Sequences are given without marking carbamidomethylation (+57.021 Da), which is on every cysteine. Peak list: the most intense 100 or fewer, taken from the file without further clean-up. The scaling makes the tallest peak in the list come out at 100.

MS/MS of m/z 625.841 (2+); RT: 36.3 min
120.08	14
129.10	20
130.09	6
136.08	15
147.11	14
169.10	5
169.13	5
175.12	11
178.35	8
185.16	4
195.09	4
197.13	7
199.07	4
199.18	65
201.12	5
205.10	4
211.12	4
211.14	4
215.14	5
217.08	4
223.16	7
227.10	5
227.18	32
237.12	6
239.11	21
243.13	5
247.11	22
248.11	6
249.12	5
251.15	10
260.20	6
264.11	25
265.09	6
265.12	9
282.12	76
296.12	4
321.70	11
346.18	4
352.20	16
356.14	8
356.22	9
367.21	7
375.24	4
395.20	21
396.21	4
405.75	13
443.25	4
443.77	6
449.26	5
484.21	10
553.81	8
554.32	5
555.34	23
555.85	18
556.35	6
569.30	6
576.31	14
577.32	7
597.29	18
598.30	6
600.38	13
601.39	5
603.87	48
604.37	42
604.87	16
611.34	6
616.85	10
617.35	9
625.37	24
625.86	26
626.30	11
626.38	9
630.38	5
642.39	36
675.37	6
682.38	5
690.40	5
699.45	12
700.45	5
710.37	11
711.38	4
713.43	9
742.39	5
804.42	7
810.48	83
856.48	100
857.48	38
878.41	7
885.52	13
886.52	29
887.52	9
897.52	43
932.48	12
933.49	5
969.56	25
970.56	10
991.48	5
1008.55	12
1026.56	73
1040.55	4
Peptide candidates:
  (+43.01)-THLPEEQLLK - 80%
Measured neutral mass: 1249.667 Da
Interpreted peaks:
ion	m/z
y7	856.48
b2	282.12
y7 iso1	857.48
y8	969.56
b2-H2O	264.11
b3	395.20
y1-H2O	129.10
int(PEEQL)	597.29
y1	147.11
int(PEEQLL)	710.37
int(PEEQ)	484.21
y8 iso1	970.56
y9++	553.81
int(PEE)	356.14
a3	367.21
b7	878.41
y1-NH3	130.09
y2	260.20
int(PEEQL) iso1	598.30
y5	630.38
y9++ iso1	554.32
b8	991.48
int(PEEQLL) iso1	711.38
b3 iso1	396.21

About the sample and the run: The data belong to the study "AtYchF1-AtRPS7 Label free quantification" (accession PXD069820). The sample derives from Arabidopsis thaliana. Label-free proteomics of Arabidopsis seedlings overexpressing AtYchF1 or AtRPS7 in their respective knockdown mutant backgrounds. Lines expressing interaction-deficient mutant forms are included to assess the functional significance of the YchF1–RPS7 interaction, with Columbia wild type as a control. Sample details: material: whole seedlings; time: 11 days old. Digest: trypsin. Acquired on Orbitrap Fusion Lumos with HCD.